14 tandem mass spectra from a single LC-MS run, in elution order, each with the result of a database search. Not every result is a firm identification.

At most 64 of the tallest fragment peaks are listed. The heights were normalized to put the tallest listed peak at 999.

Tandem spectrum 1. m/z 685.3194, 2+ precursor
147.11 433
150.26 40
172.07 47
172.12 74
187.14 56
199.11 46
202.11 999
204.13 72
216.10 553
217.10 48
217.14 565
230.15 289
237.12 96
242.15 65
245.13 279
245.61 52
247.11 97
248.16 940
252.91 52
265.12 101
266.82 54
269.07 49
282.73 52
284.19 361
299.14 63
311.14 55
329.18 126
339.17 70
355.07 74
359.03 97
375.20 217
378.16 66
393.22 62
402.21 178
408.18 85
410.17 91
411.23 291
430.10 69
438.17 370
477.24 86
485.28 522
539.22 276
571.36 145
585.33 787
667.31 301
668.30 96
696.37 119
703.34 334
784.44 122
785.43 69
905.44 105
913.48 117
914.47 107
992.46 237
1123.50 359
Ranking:
1. MIMSTTPESQSR with an M+2 precursor, 75%
Fragment annotation: 477.24 = y4+ | 703.34 = y6+ | 905.44 = y8+ | 992.46 = y9+ | 1123.50 = y10+ | 245.13 = b2+ | 217.14 = a2+

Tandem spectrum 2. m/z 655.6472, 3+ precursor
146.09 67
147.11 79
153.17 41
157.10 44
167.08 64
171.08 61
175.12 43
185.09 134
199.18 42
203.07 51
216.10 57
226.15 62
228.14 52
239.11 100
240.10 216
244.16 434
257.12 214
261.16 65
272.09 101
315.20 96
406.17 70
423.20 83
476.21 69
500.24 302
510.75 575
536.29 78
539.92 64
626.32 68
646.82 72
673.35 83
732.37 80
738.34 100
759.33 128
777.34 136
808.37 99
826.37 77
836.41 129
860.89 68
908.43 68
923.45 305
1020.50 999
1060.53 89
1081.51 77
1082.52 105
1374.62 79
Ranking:
1. QQPSISDSTPSYQETAPK with an M+1 precursor, 90%
Modified residues: none
Formula: C83H130N22O33
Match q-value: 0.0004
Protein match: Outer membrane beta-barrel domain-containing protein (B9G79_14355, A0A1Z3NAZ9)
Organism: Bdellovibrio bacteriovorus
Fragment annotation: 147.11 = y1+ | 244.16 = y2+ | 315.20 = y3+ | 673.35 = y6+ | 836.41 = y7+ | 923.45 = y8+ | 1020.50 = y9+ | 510.75 = y9++ | 257.12 = b2+ | 226.15 = y2-H2O+ | 239.11 = b2-H2O+ | 240.10 = b2-NH3+ | 423.20 = b4-H2O+ | 536.29 = b5-H2O+ | 738.34 = b7-H2O+ | 157.10 = int PS-CO | 167.08 = int PS-H2O | 185.09 = int PS | 203.07 = int SD | 476.21 = int PSYQ | 500.24 = int PSISD

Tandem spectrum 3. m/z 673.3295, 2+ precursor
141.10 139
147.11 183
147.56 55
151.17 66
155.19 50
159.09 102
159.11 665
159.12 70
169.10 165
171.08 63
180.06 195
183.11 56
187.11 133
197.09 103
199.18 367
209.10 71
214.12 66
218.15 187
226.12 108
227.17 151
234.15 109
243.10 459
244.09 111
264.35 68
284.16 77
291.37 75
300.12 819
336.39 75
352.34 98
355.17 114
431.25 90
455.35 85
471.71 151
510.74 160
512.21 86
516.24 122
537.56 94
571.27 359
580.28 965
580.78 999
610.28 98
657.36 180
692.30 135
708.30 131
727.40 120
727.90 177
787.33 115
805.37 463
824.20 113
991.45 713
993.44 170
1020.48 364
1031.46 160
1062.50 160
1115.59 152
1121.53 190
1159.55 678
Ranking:
1. SVPAWLEADHAK + a sodium ion in place of a proton (+21.982 Da) (site open), 90%
Protein match: Small ribosomal subunit protein uS4A (rpsD1, Q6MJ35)
Organism: Bdellovibrio bacteriovorus
Fragment annotation: 147.11 = y1+ | 218.15 = y2+ | 692.30 = y6+ | 1062.50 = y9+ | 1159.55 = y10+ | 580.28 = y10++ | 187.11 = b2+ | 284.16 = b3+ | 991.45 = b9+ | 571.27 = y10-H2O++ | 169.10 = b2-H2O+ | 159.11 = a2+ | 209.10 = int HA | 159.09 = imm. W | 580.78 = y10++ M+1

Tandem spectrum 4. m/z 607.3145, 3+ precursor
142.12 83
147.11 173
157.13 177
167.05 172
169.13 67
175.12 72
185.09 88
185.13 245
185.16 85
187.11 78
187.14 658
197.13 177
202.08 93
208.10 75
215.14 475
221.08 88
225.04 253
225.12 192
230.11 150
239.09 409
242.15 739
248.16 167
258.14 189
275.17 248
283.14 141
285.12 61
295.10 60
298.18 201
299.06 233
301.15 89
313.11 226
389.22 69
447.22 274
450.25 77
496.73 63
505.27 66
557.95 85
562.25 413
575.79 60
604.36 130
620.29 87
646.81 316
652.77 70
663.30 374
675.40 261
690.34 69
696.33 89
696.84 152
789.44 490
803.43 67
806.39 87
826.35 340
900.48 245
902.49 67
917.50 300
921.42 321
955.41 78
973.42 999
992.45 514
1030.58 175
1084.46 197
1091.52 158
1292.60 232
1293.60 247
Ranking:
1. LTTLVSNVADK[+58.0055]DTQEK, 75%
Fragment annotation: 147.11 = y1+ | 620.29 = y5+ | 806.39 = y6+ | 921.42 = y7+ | 992.45 = y8+ | 496.73 = y8++ | 1091.52 = y9+ | 1292.60 = y11+ | 646.81 = y11++ | 696.33 = y12++ | 215.14 = b2+ | 258.14 = y2-H2O+ | 197.13 = b2-H2O+ | 298.18 = b3-H2O+ | 187.14 = a2+ | 283.14 = int VSN-H2O | 301.15 = int VSN | 1293.60 = y11+ M+1

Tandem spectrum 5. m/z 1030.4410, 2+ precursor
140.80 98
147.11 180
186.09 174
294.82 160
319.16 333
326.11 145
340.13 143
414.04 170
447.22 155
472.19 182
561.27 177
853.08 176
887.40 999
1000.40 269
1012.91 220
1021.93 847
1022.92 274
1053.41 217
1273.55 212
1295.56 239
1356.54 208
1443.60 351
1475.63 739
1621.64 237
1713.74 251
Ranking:
1. NGDGQITTEDELFGNQGDK plus a sodium ion in place of a proton (+21.982 Da), site not determined, 90%
Protein match: EF-hand domain-containing protein (B9G79_05675, A0A1Z3N6J7)
Organism: Bdellovibrio bacteriovorus
Fragment annotation: 147.11 = y1+ | 319.16 = y3+ | 447.22 = y4+ | 561.27 = y5+ | 1273.55 = y11+ | 1475.63 = y13+ | 887.40 = y16++ | 472.19 = b5+ | 1053.41 = b10+ | 326.11 = b4-H2O+ | 1021.93 = p-NH3++ | 186.09 = int GQ

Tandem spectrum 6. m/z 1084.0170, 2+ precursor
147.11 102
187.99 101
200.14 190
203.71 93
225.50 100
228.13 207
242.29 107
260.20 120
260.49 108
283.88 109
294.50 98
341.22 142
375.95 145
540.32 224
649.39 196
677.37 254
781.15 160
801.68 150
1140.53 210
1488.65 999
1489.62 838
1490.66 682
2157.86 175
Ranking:
1. NLLQAHPSDYMTEEEFLK with an M+2 precursor, 90%
Modified residues: none
Formula: C96H145N23O32S
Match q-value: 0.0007
Protein match: Glutamate--tRNA ligase (gltX, Q6MKR6)
Organism: Bdellovibrio bacteriovorus
Fragment annotation: 147.11 = y1+ | 260.20 = y2+ | 1488.65 = y12+ | 228.13 = b2+ | 341.22 = b3+ | 540.32 = b5+ | 677.37 = b6+ | 200.14 = a2+

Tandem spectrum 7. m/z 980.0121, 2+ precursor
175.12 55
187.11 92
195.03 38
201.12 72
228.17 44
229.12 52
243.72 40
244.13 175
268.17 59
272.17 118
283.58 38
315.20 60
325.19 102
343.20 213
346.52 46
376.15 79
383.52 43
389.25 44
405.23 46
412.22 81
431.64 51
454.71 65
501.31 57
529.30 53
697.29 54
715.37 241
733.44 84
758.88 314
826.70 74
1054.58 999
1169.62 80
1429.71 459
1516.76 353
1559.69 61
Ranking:
1. VSVGVSPYDPSHGLIQFR with an M+1 precursor, 90%
Modified residues: none
Formula: C89H136N24O26
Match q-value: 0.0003
Protein match: Translation initiation factor IF-1 (infA, A0A1Z3NAV5)
Organism: Bdellovibrio bacteriovorus
Fragment annotation: 175.12 = y1+ | 733.44 = y6+ | 1054.58 = y9+ | 1169.62 = y10+ | 1429.71 = y12+ | 715.37 = y12++ | 1516.76 = y13+ | 758.88 = y13++ | 187.11 = b2+ | 343.20 = b4+ | 529.30 = b6+ | 268.17 = b3-H2O+ | 325.19 = b4-H2O+ | 315.20 = a4+ | 244.13 = int SVG | 376.15 = int PYD

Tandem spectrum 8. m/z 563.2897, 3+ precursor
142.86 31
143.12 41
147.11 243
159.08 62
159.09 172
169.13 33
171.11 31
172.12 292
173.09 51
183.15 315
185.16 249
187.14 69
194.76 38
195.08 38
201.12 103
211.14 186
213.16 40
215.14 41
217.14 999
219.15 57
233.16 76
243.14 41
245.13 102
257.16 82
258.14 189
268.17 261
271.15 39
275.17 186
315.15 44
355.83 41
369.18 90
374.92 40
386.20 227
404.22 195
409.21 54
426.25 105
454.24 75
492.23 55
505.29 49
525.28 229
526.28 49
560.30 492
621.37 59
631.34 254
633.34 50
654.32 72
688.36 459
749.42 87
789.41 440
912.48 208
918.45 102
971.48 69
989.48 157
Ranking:
1. MIPLGWAETGAGVEQK with an M+1 precursor, 99%
Modified residues: none
Formula: C75H119N19O23S
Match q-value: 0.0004
Protein match: Porin (Bd0574, Q6MQA4)
Organism: Bdellovibrio bacteriovorus
Fragment annotation: 147.11 = y1+ | 275.17 = y2+ | 404.22 = y3+ | 560.30 = y5+ | 631.34 = y6+ | 688.36 = y7+ | 789.41 = y8+ | 918.45 = y9+ | 989.48 = y10+ | 245.13 = b2+ | 257.16 = y2-H2O+ | 258.14 = y2-NH3+ | 386.20 = y3-H2O+ | 243.14 = y4-H2O++ | 971.48 = y10-H2O+ | 217.14 = a2+ | 143.12 = int LG-CO | 159.08 = int TG | 171.11 = int LG | 183.15 = int IP-CO | 211.14 = int IP | 268.17 = int PLG | 315.15 = int GWA | 454.24 = int PLGW | 525.28 = int PLGWA | 654.32 = int PLGWAE | 159.09 = imm. W

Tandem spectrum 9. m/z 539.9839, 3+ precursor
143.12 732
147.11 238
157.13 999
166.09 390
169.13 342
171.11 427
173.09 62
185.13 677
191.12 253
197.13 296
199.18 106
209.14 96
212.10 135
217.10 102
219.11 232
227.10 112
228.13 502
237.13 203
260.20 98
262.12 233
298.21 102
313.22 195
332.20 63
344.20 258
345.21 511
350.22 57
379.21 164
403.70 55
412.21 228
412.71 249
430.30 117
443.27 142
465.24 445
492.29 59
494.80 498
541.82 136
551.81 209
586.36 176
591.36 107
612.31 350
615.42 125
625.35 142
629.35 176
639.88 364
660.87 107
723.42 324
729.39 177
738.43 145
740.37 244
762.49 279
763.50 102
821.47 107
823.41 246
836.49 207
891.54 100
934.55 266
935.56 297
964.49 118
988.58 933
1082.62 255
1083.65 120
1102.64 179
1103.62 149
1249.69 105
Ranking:
1. ALIAFNPEFK[+57.0215]GILK, 75%
Fragment annotation: 147.11 = y1+ | 260.20 = y2+ | 430.30 = y4+ | 615.42 = y5+ | 762.49 = y6+ | 891.54 = y7+ | 988.58 = y8+ | 494.80 = y8++ | 1102.64 = y9+ | 551.81 = y9++ | 1249.69 = y10+ | 625.35 = y10++ | 660.87 = y11++ | 185.13 = b2+ | 298.21 = b3+ | 157.13 = a2+ | 729.39 = int PEFK[+57.0215]GI

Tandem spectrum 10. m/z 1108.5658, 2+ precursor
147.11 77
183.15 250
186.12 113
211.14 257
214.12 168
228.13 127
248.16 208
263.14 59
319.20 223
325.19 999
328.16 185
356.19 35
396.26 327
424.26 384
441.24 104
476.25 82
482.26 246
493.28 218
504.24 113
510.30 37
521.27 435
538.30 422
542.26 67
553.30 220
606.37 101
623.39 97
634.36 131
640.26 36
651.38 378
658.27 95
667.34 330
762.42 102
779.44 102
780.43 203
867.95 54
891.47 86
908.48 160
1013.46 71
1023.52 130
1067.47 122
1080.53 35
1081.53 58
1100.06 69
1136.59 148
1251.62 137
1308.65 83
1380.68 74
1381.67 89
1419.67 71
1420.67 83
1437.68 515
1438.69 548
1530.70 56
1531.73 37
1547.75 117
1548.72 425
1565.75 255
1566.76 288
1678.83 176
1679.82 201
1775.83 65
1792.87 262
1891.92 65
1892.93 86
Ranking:
1. PLNVNIQGEDLDQLNAYATK, 99%
Modified residues: none
Formula: C96H154N26O34
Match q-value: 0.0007
Protein match: NolG efflux transporter (B9G79_10045, A0A1Z3N8S7)
Organism: Bdellovibrio bacteriovorus
Fragment annotation: 147.11 = y1+ | 248.16 = y2+ | 319.20 = y3+ | 482.26 = y4+ | 553.30 = y5+ | 667.34 = y6+ | 780.43 = y7+ | 908.48 = y8+ | 1023.52 = y9+ | 1136.59 = y10+ | 1251.62 = y11+ | 1380.68 = y12+ | 1437.68 = y13+ | 1565.75 = y14+ | 1678.83 = y15+ | 1792.87 = y16+ | 1891.92 = y17+ | 211.14 = b2+ | 325.19 = b3+ | 424.26 = b4+ | 538.30 = b5+ | 651.38 = b6+ | 779.44 = b7+ | 1080.53 = b10+ | 1308.65 = b12+ | 891.47 = y8-NH3+ | 1420.67 = y13-NH3+ | 1547.75 = y14-H2O+ | 1548.72 = y14-NH3+ | 1775.83 = y16-NH3+ | 521.27 = b5-NH3+ | 634.36 = b6-NH3+ | 762.42 = b7-NH3+ | 1419.67 = b13-NH3+ | 183.15 = a2+ | 396.26 = a4+ | 510.30 = a5+ | 623.39 = a6+ | 1100.06 = p-NH3++ | 186.12 = int NV-CO | 214.12 = int NV | 228.13 = int LN | 328.16 = int NVN | 356.19 = int NIQ | 441.24 = int LNVN | 1438.69 = y13+ M+1 | 1566.76 = y14+ M+1 | 1679.82 = y15+ M+1 | 1892.93 = y17+ M+1

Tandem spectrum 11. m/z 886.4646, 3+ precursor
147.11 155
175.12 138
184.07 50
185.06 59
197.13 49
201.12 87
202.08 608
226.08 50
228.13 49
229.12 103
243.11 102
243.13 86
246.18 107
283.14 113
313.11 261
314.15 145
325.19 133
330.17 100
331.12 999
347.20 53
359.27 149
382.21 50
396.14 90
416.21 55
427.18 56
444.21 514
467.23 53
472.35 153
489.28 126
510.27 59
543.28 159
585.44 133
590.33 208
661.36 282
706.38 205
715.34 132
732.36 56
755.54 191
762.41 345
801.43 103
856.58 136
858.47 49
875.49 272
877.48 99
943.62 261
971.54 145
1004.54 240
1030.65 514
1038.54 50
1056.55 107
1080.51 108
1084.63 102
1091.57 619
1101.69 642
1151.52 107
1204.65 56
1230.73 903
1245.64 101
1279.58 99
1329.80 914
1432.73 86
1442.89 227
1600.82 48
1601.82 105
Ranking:
1. QNALGFTPLNPANNLSELTATAATAR with an M+1 precursor, 99%
Modified residues: none
Formula: C114H186N34O39
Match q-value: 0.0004
Protein match: Cell wall surface anchor family protein (Bd2582, Q6MK32)
Organism: Bdellovibrio bacteriovorus
Fragment annotation: 175.12 = y1+ | 347.20 = y3+ | 489.28 = y5+ | 590.33 = y6+ | 661.36 = y7+ | 762.41 = y8+ | 875.49 = y9+ | 1004.54 = y10+ | 1091.57 = y11+ | 1204.65 = y12+ | 1432.73 = y14+ | 1600.82 = y16+ | 243.11 = b2+ | 314.15 = b3+ | 732.36 = b7+ | 1056.55 = b10+ | 858.47 = y9-NH3+ | 226.08 = b2-NH3+ | 467.23 = b5-NH3+ | 715.34 = b7-NH3+ | 1038.54 = b10-H2O+ | 283.14 = int NPA | 325.19 = int PLN | 330.17 = int LSE | 444.21 = int NLSE | 510.27 = int PANNL | 1601.82 = y16+ M+1

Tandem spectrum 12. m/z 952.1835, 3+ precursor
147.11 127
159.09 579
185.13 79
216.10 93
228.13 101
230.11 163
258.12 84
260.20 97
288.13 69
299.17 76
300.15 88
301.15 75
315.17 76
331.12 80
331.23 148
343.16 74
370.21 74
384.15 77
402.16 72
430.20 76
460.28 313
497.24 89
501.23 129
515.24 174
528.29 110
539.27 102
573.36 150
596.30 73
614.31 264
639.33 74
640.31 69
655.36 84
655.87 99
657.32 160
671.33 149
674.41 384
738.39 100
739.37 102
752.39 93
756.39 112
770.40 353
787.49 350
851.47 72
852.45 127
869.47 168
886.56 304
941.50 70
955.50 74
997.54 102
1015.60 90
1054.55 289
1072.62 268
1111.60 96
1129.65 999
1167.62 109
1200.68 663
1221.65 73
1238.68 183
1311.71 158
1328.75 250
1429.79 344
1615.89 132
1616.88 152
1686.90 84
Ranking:
1. IADSQVGVVQGLAWTQAGGEVLTIEALK with an M+1 precursor, 99%
Modified residues: none
Formula: C127H209N33O41
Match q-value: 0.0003
Protein match: Lon protease 2 (lon2, Q6MGP8)
Organism: Bdellovibrio bacteriovorus
Fragment annotation: 147.11 = y1+ | 260.20 = y2+ | 331.23 = y3+ | 460.28 = y4+ | 573.36 = y5+ | 674.41 = y6+ | 787.49 = y7+ | 886.56 = y8+ | 1015.60 = y9+ | 1072.62 = y10+ | 1129.65 = y11+ | 1200.68 = y12+ | 1328.75 = y13+ | 1429.79 = y14+ | 1686.90 = y16+ | 185.13 = b2+ | 300.15 = b3+ | 515.24 = b5+ | 614.31 = b6+ | 671.33 = b7+ | 770.40 = b8+ | 869.47 = b9+ | 997.54 = b10+ | 1054.55 = b11+ | 1238.68 = b13+ | 1311.71 = y13-NH3+ | 655.87 = y13-H2O++ | 497.24 = b5-H2O+ | 596.30 = b6-H2O+ | 752.39 = b8-H2O+ | 851.47 = b9-H2O+ | 852.45 = b9-NH3+ | 1221.65 = b13-NH3+ | 216.10 = int SQ | 228.13 = int QV | 230.11 = int TQ | 258.12 = int AW | 288.13 = int WT | 299.17 = int QGL | 301.15 = int TQA | 315.17 = int SQV | 331.12 = int DSQ | 343.16 = int GGEV | 370.21 = int QGLA | 402.16 = int ADSQ | 430.20 = int DSQV | 159.09 = imm. W

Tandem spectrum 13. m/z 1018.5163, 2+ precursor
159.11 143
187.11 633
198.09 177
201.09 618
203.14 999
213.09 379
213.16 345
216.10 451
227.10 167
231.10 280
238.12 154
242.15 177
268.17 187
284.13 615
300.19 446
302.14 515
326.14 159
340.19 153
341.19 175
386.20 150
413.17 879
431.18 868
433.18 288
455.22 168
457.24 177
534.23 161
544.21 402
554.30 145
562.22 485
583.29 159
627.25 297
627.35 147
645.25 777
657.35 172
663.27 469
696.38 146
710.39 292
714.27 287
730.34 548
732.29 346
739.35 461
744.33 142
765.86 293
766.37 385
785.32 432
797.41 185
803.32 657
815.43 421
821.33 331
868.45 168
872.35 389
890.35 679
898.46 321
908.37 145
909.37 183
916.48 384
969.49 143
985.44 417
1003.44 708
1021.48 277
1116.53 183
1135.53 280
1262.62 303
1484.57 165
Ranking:
1. ETAEMTSASILQNTAVSVLA, 90%
Modified residues: none
Formula: C85H146N22O33S
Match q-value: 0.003
Fragment annotation: 203.14 = y2+ | 231.10 = b2+ | 302.14 = b3+ | 431.18 = b4+ | 562.22 = b5+ | 663.27 = b6+ | 821.33 = b8+ | 908.37 = b9+ | 213.09 = b2-H2O+ | 284.13 = b3-H2O+ | 413.17 = b4-H2O+ | 544.21 = b5-H2O+ | 645.25 = b6-H2O+ | 732.29 = b7-H2O+ | 803.32 = b8-H2O+ | 890.35 = b9-H2O+ | 1003.44 = b10-H2O+ | 1116.53 = b11-H2O+ | 534.23 = a5+ | 159.11 = int VS-CO | 187.11 = int VS | 198.09 = int NT-H2O | 201.09 = int AE | 213.16 = int VL | 216.10 = int NT | 242.15 = int LQ | 300.19 = int SVL | 386.20 = int NTAV | 433.18 = int TAEM

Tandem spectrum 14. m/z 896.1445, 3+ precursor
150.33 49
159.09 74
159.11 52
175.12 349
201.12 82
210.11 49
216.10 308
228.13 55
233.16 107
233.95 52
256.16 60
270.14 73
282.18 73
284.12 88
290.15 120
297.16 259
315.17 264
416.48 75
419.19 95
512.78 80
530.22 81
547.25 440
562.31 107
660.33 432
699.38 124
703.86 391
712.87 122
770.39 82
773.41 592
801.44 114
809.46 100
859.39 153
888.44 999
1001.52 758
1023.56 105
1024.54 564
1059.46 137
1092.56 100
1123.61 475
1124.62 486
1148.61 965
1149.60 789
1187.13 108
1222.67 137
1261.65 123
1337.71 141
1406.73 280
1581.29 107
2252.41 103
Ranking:
1. NTVVERPLDVVDSLFIDLLQEDR with an M+1 precursor, 99%
Modified residues: none
Formula: C118H193N31O40
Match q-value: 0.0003
Protein match: DNA-binding domain-containing protein (B9G79_09975, A0A1Z3N8X1)
Organism: Bdellovibrio bacteriovorus
Fragment annotation: 175.12 = y1+ | 290.15 = y2+ | 419.19 = y3+ | 547.25 = y4+ | 660.33 = y5+ | 773.41 = y6+ | 888.44 = y7+ | 1001.52 = y8+ | 1148.61 = y9+ | 1261.65 = y10+ | 216.10 = b2+ | 315.17 = b3+ | 699.38 = b6+ | 1024.54 = b9+ | 512.78 = b9++ | 1123.61 = b10+ | 562.31 = b10++ | 1222.67 = b11+ | 1337.71 = b12+ | 712.87 = b13++ | 530.22 = y4-NH3+ | 297.16 = b3-H2O+ | 1406.73 = b13-H2O+ | 703.86 = b13-H2O++ | 201.12 = int TV | 1124.62 = b10+ M+1

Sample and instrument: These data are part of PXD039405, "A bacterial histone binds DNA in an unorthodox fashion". Experimental condition: organism: Bdellovibrio bacteriovorus; material: cells; extract: whole cell extract; method: Q Exactive, HCD, 120 min gradient. The digesting enzyme was trypsin. Fragmented by HCD.